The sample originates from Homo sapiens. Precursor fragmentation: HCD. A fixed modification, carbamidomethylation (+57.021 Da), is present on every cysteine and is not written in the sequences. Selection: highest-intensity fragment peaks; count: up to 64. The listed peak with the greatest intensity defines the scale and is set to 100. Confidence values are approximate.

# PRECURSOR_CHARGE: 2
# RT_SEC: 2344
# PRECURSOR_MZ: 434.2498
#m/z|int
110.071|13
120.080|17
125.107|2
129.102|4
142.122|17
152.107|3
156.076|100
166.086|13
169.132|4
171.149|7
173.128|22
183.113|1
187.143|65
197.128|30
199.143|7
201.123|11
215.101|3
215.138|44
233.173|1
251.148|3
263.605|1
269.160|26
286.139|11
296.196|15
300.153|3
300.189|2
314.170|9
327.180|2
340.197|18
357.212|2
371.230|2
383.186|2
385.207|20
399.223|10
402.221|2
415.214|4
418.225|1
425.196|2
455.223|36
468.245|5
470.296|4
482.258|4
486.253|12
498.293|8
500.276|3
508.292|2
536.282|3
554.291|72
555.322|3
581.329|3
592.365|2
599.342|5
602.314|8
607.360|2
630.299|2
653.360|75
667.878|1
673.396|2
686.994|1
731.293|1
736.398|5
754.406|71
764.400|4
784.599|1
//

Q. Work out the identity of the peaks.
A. 156.08 is y1 +H, 269.16 is y2 +L, 340.20 is y3 +A, 455.22 is y4 +D, 554.29 is y5 +V, 653.36 is y6 +V, 327.18 is y6++, 754.41 is y7 +T, 215.14 is b2 +IT, 599.34 is b6, 251.15 is y2-H2O, 536.28 is y5-H2O, 736.40 is y7-H2O, 197.13 is b2-H2O, 296.20 is b3-H2O, 581.33 is b6-H2O, 187.14 is a2, 171.15 is int. VV-CO, 173.13 is int. TV-CO, 183.11 is int. TV-H2O, 199.14 is int. VV, 201.12 is int. TV, 215.10 is int. VD, 286.14 is int. VDA, 300.15 is int. DAL, 300.19 is int. TVV, 314.17 is int. VVD, 385.21 is int. VVDA, 399.22 is int. VDAL, 415.21 is int. TVVD, 110.07 is Imm-H

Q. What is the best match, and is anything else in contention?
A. ITVVDALH (0.99)

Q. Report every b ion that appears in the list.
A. b2 and b6.

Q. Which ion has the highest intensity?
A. The ion observed at m/z 156.076 is y1. It represents the last residue (H), charge 1+.